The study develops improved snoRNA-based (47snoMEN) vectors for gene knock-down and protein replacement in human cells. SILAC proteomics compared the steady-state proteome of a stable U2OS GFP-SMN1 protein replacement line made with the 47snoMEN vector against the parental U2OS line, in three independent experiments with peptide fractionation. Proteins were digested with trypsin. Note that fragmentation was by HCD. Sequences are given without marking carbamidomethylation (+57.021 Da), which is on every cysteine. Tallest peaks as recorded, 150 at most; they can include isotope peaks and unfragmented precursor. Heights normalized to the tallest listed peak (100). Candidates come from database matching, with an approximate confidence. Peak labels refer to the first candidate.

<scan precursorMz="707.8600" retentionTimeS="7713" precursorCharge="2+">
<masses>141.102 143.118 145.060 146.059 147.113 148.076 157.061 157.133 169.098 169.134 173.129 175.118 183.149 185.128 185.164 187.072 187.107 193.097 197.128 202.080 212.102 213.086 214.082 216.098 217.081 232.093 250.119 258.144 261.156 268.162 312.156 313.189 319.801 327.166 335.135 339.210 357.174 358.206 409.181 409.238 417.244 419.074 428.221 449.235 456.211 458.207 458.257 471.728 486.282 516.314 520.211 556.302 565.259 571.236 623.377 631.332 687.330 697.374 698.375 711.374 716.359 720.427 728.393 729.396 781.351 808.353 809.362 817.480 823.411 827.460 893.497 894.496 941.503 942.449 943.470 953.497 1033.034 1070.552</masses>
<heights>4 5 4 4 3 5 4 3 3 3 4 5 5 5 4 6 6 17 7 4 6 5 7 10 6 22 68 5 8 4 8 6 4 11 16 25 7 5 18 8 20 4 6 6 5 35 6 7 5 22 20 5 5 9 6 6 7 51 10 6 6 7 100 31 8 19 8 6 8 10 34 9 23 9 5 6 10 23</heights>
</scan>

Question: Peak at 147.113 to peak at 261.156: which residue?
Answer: A gap of 114.043 fits asparagine (N), residue mass 114.043.

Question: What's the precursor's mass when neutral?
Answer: 1413.705 Da, found by subtracting 1.00728 from the m/z and multiplying the difference by 2.

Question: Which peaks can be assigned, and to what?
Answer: 147.113 [y1], 261.156 [y2], 417.244 [y4], 516.314 [y5], 728.393 [y7], 827.460 [y8], 941.503 [y9], 1070.552 [y10], 145.060 [b2], 232.093 [b3], 687.330 [b7], 711.374 [y7-NH3], 214.082 [b3-H2O], 327.166 [b4-H2O], 456.211 [b5-H2O], 571.236 [b6-NH3], 258.144 [int GSL], 312.156 [int VPN[Deamidated]], 357.174 [int LEN], 729.396 [y7 iso1]

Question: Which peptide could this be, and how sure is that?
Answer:
- SGSLENVPN[Deamidated]VGVNK (prob. 99%)

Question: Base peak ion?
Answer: Peak at m/z 728.393, assigned y7: the last 7 residues (PNVGVNK), charge 1+.

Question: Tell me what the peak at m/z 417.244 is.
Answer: Identity of m/z 417.244: y4 - the last 4 residues (GVNK), charge 1+.

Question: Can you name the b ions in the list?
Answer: b2, b3 and b7.

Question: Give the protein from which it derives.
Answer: Biliverdin reductase A (BLVRA, P53004), residues 235 to 248.